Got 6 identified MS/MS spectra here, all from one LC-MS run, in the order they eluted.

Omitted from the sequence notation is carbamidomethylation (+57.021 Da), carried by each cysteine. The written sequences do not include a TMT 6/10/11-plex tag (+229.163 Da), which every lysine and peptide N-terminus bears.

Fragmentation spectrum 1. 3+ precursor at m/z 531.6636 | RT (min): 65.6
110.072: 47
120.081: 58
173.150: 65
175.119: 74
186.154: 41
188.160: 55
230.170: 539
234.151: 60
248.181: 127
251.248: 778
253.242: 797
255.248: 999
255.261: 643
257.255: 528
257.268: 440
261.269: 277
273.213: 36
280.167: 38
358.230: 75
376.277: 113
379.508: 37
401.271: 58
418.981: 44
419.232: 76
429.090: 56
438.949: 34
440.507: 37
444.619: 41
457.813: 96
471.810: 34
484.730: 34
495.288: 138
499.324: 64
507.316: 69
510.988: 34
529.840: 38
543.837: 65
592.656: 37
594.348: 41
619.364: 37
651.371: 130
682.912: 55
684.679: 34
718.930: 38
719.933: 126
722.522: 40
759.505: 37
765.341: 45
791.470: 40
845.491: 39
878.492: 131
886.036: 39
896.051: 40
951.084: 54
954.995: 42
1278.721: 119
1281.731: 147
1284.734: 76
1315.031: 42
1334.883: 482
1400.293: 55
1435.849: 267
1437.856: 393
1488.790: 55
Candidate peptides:
1. KQGGLGSMK (confidence 90%)
Precursor mass error: +0.1 ppm
Fragment ions:
* 230.170 = tag ion
* 878.492 = y7
* 651.371 = y4
* 376.277 = y1
* 507.316 = y2
* 543.837 = b7++
* 594.348 = y3
* 471.810 = b5++

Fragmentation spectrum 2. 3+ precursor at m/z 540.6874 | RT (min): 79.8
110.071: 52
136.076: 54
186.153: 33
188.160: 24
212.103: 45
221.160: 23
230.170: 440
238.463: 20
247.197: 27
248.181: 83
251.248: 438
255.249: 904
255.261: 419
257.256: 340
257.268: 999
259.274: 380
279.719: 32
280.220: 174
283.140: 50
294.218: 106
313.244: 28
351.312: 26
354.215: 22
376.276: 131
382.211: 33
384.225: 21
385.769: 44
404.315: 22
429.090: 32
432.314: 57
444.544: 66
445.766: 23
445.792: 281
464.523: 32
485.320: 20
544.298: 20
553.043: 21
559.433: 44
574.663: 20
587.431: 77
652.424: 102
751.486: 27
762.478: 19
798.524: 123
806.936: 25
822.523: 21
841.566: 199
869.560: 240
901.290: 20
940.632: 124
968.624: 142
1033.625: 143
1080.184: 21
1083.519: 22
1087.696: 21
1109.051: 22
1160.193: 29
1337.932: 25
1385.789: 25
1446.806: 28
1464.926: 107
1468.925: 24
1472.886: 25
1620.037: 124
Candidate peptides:
1. KPNAVLYK (confidence 98%)
Precursor mass error: +1.5 ppm
Fragment ions:
* 230.170 = tag ion
* 869.560 = b4
* 841.566 = a4
* 1033.625 = y7
* 968.624 = b5
* 376.276 = y1
* 1620.037 = precursor
* 940.632 = a5
* 798.524 = b3
* 294.218 = b1++
* 652.424 = y3
* 587.431 = b1
* 136.076 = imm Y
* 559.433 = a1
* 751.486 = y4
* 822.523 = y5

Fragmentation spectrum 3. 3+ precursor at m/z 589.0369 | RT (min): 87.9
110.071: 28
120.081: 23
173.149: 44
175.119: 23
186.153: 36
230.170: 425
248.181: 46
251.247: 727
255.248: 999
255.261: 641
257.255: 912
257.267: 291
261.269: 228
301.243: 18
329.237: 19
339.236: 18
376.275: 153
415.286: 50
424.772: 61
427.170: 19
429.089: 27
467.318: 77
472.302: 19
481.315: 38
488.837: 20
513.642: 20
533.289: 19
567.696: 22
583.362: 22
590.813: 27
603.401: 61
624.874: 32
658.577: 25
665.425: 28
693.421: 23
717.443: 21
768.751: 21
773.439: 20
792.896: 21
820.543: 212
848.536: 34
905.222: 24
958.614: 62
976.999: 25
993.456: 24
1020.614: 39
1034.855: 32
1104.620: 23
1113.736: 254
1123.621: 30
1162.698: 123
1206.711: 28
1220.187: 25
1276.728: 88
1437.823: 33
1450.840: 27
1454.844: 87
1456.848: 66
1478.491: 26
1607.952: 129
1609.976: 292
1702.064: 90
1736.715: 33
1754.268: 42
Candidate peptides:
1. GKGFLSNNIK (confidence 90%)
Precursor mass error: +1.3 ppm
Fragment ions:
* 230.170 = tag ion
* 820.543 = a4
* 376.275 = y1
* 1162.698 = b7
* 1276.728 = b8
* 424.772 = b4++
* 603.401 = y3
* 481.315 = b5++
* 848.536 = b4
* 1104.620 = y8-NH3
* 120.081 = imm F
* 583.362 = precursor-NH3+++
* 717.443 = y4

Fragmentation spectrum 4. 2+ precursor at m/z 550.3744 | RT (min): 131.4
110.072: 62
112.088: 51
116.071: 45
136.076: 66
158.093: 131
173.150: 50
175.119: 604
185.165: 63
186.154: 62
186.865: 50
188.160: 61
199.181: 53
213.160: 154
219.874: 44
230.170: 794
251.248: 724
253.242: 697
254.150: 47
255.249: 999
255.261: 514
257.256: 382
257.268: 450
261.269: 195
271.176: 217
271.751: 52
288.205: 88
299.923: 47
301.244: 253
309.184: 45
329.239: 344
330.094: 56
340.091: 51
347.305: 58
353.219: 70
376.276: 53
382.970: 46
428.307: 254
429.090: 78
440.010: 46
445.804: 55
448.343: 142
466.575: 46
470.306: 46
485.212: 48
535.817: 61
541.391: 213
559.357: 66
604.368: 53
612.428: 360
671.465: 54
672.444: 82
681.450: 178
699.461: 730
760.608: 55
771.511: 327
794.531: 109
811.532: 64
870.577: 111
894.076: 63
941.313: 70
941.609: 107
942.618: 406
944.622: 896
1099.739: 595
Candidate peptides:
1. VVLASILR (confidence 99%)
Precursor mass error: +1.3 ppm
Fragment ions:
* 230.170 = tag ion
* 699.461 = b5
* 175.119 = y1
* 1099.739 = precursor
* 612.428 = b4
* 329.239 = b1
* 771.511 = y7
* 428.307 = b2
* 301.244 = a1
* 271.176 = y2-NH3
* 541.391 = b3
* 681.450 = b5-H2O
* 158.093 = y1-NH3
* 794.531 = b6-H2O
* 288.205 = y2
* 672.444 = y6
* 559.357 = y5
* 671.465 = a5
* 112.088 = imm R-NH3
* 470.306 = y4-H2O

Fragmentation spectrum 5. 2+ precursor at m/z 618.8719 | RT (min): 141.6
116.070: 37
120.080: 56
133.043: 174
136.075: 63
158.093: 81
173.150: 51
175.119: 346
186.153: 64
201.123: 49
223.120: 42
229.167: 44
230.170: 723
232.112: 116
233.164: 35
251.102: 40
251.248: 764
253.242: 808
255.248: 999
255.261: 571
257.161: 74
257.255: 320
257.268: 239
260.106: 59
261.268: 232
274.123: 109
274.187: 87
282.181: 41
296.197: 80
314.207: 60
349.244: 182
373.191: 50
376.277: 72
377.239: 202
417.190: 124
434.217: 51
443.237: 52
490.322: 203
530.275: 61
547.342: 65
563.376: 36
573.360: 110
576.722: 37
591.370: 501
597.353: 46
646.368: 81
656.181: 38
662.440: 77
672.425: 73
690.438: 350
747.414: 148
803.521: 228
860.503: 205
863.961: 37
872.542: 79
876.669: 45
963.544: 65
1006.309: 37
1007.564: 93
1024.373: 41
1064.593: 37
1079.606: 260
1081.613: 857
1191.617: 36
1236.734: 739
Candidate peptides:
1. FLTVLCVR (confidence 99%)
Precursor mass error: +2.4 ppm
Fragment ions:
* 1236.734 = precursor
* 230.170 = tag ion
* 591.370 = b3
* 690.438 = b4
* 175.119 = y1
* 803.521 = b5
* 860.503 = y7
* 490.322 = b2
* 377.239 = b1
* 349.244 = a1
* 133.043 = imm C(cam)
* 747.414 = y6
* 417.190 = y3-NH3
* 573.360 = b3-H2O
* 274.187 = y2
* 158.093 = y1-NH3
* 646.368 = y5
* 296.197 = LTV-H2O internal
* 662.440 = a4
* 257.161 = y2-NH3
* 672.425 = b4-H2O
* 963.544 = b6
* 530.275 = y4-NH3
* 314.207 = LTV internal
* 120.080 = imm F
* 434.217 = y3
* 373.191 = VLC internal
* 563.376 = a3

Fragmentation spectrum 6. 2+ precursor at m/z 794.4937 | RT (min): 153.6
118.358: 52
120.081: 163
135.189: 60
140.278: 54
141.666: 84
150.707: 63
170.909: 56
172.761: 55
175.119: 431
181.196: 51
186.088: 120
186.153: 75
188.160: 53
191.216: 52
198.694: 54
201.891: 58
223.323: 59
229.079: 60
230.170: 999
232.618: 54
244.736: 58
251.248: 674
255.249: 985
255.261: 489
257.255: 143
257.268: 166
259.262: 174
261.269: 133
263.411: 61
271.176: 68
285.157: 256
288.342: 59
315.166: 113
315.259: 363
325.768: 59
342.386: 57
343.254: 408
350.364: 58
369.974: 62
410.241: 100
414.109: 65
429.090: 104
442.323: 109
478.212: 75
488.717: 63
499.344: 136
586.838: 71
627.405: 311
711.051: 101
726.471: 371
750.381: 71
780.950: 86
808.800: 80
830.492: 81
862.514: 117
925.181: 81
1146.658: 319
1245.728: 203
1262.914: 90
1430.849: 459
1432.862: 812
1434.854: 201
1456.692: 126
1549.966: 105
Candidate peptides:
1. LVGQVFLGGSIIR (confidence 99%)
Precursor mass error: +1.1 ppm
Fragment ions:
* 230.170 = tag ion
* 175.119 = y1
* 343.254 = b1
* 726.471 = b5
* 315.259 = a1
* 1146.658 = y11
* 627.405 = b4
* 285.157 = VGQ internal
* 1245.728 = y12
* 120.081 = imm F
* 499.344 = b3
* 862.514 = y8
* 315.166 = LGGS internal
* 442.323 = b2
* 271.176 = y2-NH3

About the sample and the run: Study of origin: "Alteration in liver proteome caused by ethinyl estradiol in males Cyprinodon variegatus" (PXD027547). Sample from Cyprinodon variegatus. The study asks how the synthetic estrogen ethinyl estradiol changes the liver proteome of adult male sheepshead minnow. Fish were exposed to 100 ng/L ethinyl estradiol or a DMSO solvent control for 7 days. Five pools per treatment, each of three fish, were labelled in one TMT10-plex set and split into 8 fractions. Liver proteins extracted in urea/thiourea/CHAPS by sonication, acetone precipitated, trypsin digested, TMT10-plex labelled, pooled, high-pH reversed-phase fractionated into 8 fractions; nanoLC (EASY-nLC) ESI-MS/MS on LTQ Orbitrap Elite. Conditions of this sample: run type: fraction series; material: liver; sex: male; TMT mix: 5 ethinyl estradiol 100 ng/L pools and 5 solvent control (DMSO) pools; time: 7 days exposure. The sample was digested using trypsin. Note that the instrument was LTQ Orbitrap Elite.